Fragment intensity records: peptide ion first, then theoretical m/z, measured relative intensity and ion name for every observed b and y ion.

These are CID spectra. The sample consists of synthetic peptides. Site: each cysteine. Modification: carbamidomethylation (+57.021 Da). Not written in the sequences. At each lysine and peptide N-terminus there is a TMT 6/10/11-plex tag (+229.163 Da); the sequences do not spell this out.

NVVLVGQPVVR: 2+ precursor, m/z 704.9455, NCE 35
274.187	1	y2
299.687	2	y5^2
344.213	42	b1
443.282	49	b2
470.309	15	y4
542.350	51	b3
598.367	4	y5
655.434	100	b4
754.502	77	b5
811.524	11	b6
867.541	59	y8
939.582	40	b7
966.609	69	y9
1065.678	25	y10
1135.704	5	b9
1234.772	7	b10

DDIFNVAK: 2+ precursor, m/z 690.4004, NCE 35
345.197	22	b1
376.276	32	y1
447.313	41	y2
460.224	100	b2
460.792	16	y6^2
546.381	22	y3
573.308	32	b3
660.424	38	y4
720.377	19	b4
807.493	46	y5
834.419	32	b5
920.577	62	y6
933.488	32	b6
1004.525	22	b7
1035.604	27	y7

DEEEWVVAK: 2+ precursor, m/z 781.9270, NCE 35
345.197	27	b1
376.276	47	y1
416.268	2	y5^2
447.313	69	y2
474.240	24	b2
545.311	4	y7^2
546.381	85	y3
603.282	45	b3
609.832	2	y8^2
645.450	47	y4
732.325	100	b4
831.529	65	y5
918.404	73	b5
960.572	38	y6
1017.473	94	b6
1089.614	35	y7
1116.541	74	b7
1187.578	36	b8
1218.657	21	y8

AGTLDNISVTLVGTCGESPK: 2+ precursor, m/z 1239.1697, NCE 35
358.229	1	b2
376.276	8	y1
459.276	6	b3
473.328	35	y2
560.361	22	y3
572.361	7	b4
687.387	72	b5
689.403	3	y4
746.425	14	y5
801.430	33	b6
906.455	16	y6
914.514	43	b7
1001.547	26	b8
1007.503	12	y7
1064.524	100	y8
1100.615	30	b9
1163.593	41	y9
1201.663	23	b10
1276.677	21	y10
1314.747	23	b11
1377.724	47	y11
1413.815	56	b12
1470.837	9	b13
1476.793	12	y12
1563.825	39	y13
1571.884	5	b14
1676.909	7	y14
1731.915	2	b15
1788.936	2	b16
1790.952	35	y15
1905.979	5	y16
1917.979	14	b17

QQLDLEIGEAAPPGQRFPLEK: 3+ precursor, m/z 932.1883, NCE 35
358.229	11	b1
376.276	15	y1
486.287	17	b2
505.318	4	y2
509.816	2	y6^2
573.845	1	y7^2
599.371	12	b3
602.356	2	y8^2
618.402	2	y3
650.882	5	y9^2
699.409	100	y10^2
714.398	70	b4
715.455	39	y4
734.927	13	y11^2
770.446	33	y12^2
827.482	18	b5
834.967	7	y13^2
862.524	12	y5
863.478	32	y14^2
920.020	10	y15^2
956.525	50	b6
967.021	3	b16^2
984.541	13	y16^2
1018.625	2	y6
1040.555	53	b17^2
1069.609	17	b7
1089.081	2	b18^2
1098.597	22	y18^2
1126.631	6	b8
1145.623	7	b19^2
1146.683	3	y7
1155.139	18	y19^2
1203.705	3	y8
1210.145	36	b20^2
1219.168	32	y20^2
1255.673	20	b9
1300.757	8	y9
1326.710	16	b10
1397.810	78	y10
1468.847	6	y11
1494.800	1	b12
1539.885	3	y12
1725.948	3	y14

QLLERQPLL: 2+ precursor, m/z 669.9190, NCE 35
245.186	5	y2
342.239	12	y3
358.229	39	b1
434.766	2	y7^2
435.274	67	b5^2
470.297	8	y4
471.313	37	b2
491.308	16	y8^2
499.303	63	b6^2
547.830	42	b7^2
584.397	44	b3
604.372	100	b8^2
626.398	49	y5
713.440	57	b4
755.441	22	y6
868.525	37	y7
869.541	42	b5
981.609	72	y8
997.599	15	b6

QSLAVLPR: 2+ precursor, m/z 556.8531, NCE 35
175.119	10	y1
272.172	20	y2
358.229	32	b1
385.256	11	y3
445.261	22	b2
484.324	11	y4
558.345	2	b3
629.382	58	b4
668.445	19	y6
728.450	100	b5
755.477	71	y7
841.534	88	b6
938.587	6	b7

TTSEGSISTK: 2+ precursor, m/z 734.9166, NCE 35
331.218	26	b1
376.276	38	y1
432.266	20	b2
475.771	6	y7^2
477.323	33	y2
519.298	22	b3
564.355	88	y3
648.340	73	b4
677.440	35	y4
705.362	24	b5
764.472	31	y5
792.394	47	b6
821.493	100	y6
905.478	40	b7
950.536	27	y7
992.510	28	b8
1037.568	44	y8
1093.557	11	b9
1138.615	50	y9

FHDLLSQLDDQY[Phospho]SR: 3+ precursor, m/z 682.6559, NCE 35
257.652	5	b2^2
262.151	6	y2
315.166	37	b3^2
317.123	2	y4^2
371.708	58	b4^2
374.637	3	y5^2
377.239	14	b1
428.250	39	b5^2
432.150	5	y6^2
471.766	23	b6^2
488.692	9	y7^2
505.181	25	y3
514.298	13	b2
535.795	81	b7^2
552.721	17	y8^2
592.337	52	b8^2
596.238	29	y9^2
629.324	44	b3
633.239	34	y4
649.851	67	b9^2
652.780	38	y10^2
707.364	19	b10^2
709.322	8	y11^2
742.409	29	b4
748.266	44	y5
766.835	4	y12^2
771.393	17	b11^2
835.365	5	y13^2
855.493	36	b5
863.293	100	y6
892.908	10	b12^2
936.424	16	b13^2
942.525	11	b6
976.377	41	y7
1070.583	7	b7
1104.436	2	y8
1183.667	2	b8
1191.468	21	y9
1304.552	3	y10
1417.636	1	y11